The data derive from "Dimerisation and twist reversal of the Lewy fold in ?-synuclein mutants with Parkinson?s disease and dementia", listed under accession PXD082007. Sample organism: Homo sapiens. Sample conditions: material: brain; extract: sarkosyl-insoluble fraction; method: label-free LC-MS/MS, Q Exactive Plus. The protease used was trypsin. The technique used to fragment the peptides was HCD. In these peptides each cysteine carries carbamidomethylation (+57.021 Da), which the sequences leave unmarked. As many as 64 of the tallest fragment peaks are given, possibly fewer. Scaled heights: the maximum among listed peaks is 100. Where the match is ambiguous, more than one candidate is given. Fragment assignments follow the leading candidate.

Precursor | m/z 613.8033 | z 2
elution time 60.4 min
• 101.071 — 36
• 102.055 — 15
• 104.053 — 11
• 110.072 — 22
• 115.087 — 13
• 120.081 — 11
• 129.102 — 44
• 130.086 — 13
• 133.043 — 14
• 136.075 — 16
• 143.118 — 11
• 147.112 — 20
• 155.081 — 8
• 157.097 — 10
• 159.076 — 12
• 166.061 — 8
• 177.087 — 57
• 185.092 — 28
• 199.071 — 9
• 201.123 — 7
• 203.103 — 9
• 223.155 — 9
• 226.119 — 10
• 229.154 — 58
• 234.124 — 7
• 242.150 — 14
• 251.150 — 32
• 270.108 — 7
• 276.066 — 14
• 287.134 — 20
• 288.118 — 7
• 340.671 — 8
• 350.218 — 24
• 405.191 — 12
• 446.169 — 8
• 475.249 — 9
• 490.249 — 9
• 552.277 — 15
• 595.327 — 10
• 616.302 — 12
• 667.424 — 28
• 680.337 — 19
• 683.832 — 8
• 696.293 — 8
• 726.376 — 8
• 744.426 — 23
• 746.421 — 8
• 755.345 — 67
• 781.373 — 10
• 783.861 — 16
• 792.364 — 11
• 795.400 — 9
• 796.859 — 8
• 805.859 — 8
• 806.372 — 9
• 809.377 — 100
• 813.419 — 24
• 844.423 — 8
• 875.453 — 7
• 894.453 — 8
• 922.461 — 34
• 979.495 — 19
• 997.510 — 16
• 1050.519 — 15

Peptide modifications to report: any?
Modifications to report: none.

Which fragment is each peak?
177.087 y2 +SA, 251.150 b2 +IH, 350.218 b3 +V, 552.277 b5 +SD, 680.337 b6 +Q, 340.671 b6(2+), 809.377 b7 +E, 405.191 b7(2+), 922.461 b8 +L, 1050.519 b9 +Q, 159.076 y2-H2O, 287.134 y3-H2O, 288.118 y3-NH3, 223.155 a2, 101.071 immonium Q, 102.055 immonium E, 110.072 immonium H

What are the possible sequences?
IHVSDQELQSA
Certainty: 99%